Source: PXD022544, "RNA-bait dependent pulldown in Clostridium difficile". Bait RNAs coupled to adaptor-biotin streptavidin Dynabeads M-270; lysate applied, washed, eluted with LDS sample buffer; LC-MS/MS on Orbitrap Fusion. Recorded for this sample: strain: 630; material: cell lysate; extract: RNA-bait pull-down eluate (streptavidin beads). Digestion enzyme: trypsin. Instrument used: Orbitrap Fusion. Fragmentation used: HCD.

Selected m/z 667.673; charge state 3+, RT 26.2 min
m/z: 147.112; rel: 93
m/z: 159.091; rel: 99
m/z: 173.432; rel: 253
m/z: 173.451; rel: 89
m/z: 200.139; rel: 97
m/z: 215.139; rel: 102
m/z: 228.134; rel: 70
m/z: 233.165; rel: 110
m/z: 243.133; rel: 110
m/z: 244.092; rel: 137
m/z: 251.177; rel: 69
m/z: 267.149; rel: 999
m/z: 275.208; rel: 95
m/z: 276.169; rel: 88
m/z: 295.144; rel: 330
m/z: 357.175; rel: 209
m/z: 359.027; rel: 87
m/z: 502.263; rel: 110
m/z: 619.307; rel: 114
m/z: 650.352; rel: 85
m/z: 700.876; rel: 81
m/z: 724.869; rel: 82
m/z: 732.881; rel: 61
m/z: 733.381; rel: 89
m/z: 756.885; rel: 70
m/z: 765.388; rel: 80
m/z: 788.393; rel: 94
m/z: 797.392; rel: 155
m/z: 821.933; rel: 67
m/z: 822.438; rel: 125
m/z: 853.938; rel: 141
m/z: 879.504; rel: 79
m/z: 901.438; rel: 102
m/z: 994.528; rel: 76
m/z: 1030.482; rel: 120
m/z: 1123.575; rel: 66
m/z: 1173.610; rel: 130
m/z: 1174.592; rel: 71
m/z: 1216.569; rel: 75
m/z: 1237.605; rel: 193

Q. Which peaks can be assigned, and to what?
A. 147.112 is y1 +K; 275.208 is y2 +K; 650.352 is y5 +EM[Oxidation]V; 879.504 is y7 +TK; 994.528 is y8 +D; 1123.575 is y9 +E; 1237.605 is y10 +N; 619.307 is y10++; 732.881 is y12++ +NL; 797.392 is y13++ +E; 853.938 is y14++ +I; 295.144 is b2 +FF; 1173.610 is y10-CH4SO; 700.876 is y12-CH4SO++; 765.388 is y13-CH4SO++; 788.393 is y13-H2O++; 821.933 is y14-CH4SO++; 267.149 is a2; 200.139 is int NL-CO; 215.139 is int IE-CO; 228.134 is int NL; 243.133 is int IE; 244.092 is int EN; 357.175 is int IEN; 733.381 is y12++ 13C; 822.438 is y14-CH4SO++ 13C

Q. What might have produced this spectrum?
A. FFIENLNEDTKEM[Oxidation]VKK
Reliability: very high, 99%

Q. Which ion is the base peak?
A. The ion at m/z 267.149 is a2, corresponding to the first 2 residues (FF), charge 1+, minus CO.

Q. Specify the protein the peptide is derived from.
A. Vitamin B12-dependent ribonucleotide reductase (CD630_12610, Q18BC3), residues 492 to 507.

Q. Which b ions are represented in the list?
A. b2.

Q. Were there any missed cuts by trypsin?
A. The chain stayed uncut after K11 and K15, which makes 2.